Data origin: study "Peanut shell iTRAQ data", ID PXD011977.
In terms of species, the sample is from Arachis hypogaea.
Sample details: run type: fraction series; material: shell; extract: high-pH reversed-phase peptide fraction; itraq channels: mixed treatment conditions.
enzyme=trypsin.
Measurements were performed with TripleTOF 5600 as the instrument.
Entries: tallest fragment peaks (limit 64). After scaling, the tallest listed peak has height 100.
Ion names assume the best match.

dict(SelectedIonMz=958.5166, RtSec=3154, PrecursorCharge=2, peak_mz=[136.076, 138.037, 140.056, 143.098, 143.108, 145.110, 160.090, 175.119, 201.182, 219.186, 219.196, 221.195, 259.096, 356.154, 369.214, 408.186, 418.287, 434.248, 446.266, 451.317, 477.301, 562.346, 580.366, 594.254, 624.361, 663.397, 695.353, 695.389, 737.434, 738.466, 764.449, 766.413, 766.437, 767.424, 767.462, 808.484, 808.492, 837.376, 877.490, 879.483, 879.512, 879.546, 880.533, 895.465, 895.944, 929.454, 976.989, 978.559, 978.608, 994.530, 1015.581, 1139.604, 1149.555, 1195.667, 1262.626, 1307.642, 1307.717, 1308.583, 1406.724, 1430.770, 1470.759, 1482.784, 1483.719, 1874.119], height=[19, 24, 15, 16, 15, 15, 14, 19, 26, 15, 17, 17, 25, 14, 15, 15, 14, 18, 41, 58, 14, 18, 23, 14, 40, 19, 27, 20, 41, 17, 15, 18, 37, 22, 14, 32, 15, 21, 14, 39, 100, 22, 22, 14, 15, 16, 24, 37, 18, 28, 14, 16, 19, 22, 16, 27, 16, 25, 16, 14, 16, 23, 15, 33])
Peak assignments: 175.119 y1 +R; 446.266 y4 +SLA; 1195.667 y11; 1482.784 y14 +SEA; 434.248 b1 +(itraq8)-E; 1470.759 b11
Leading candidate: (itraq8)-ESEAFAGVLFDSLAR
Conf.: 0.50
Runners-up: (itraq8)-GQASTATDADLEK(itraq8) picked at isotope +1 (confidence 0.10)
The evidence is split between these peptides.
Neutral mass: 1915.019 Da